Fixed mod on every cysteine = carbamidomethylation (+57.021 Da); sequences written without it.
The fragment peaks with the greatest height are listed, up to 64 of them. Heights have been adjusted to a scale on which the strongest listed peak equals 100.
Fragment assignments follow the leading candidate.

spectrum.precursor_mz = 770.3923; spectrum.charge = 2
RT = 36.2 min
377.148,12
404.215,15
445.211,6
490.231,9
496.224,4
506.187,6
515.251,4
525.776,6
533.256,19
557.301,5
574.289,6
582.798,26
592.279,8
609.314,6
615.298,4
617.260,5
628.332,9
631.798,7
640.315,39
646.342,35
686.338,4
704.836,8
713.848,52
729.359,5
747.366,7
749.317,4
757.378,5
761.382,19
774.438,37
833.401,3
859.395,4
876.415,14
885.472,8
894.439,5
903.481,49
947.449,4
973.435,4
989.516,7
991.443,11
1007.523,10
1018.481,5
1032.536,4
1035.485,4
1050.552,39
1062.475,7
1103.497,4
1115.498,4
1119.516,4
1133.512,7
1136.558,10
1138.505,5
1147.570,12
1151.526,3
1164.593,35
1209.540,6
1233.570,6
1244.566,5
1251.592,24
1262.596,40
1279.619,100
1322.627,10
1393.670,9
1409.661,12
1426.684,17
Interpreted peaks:
- 377.148: int FDN
- 404.215: y4+
- 490.231: b4+
- 506.187: int DNFE
- 515.251: y5-H2O+
- 525.776: y9++
- 533.256: y5+
- 574.289: y10-NH3++
- 582.798: y10++
- 628.332: y6-H2O+
- 631.798: y11-NH3++
- 640.315: y11++
- 646.342: y6+
- 704.836: y12-H2O++
- 713.848: y12++
- 749.317: b6-NH3+
- 761.382: prec-H2O++
- 774.438: y7+
- 885.472: y8-H2O+
- 894.439: b7+
- 903.481: y8+
- 989.516: b8-H2O+
- 1007.523: b8+
- 1032.536: y9-H2O+
- 1050.552: y9+
- 1136.558: b9+
- 1147.570: y10-NH3+
- 1164.593: y10+
- 1251.592: b10+
- 1262.596: y11-NH3+
- 1279.619: y11+
- 1322.627: b11+
- 1393.670: b12+
- 1409.661: y12-NH3+
- 1426.684: y12+
Call: LFDNFEKLEDAAK, near certain, 99%
Formula: C70H106N16O23
Calculated mass: 1538.7617 Da
Error: +5.4 ppm
Share of listed intensity explained: 81%
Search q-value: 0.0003

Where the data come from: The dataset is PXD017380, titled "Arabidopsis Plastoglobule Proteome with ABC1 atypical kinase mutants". The sample derives from Arabidopsis thaliana. Sample conditions: strain: Col-0; time: 2.5 weeks growth; medium: soil, 16 hour photoperiod. The peptides come from proteins digested with trypsin. Which instrument? Q Exactive.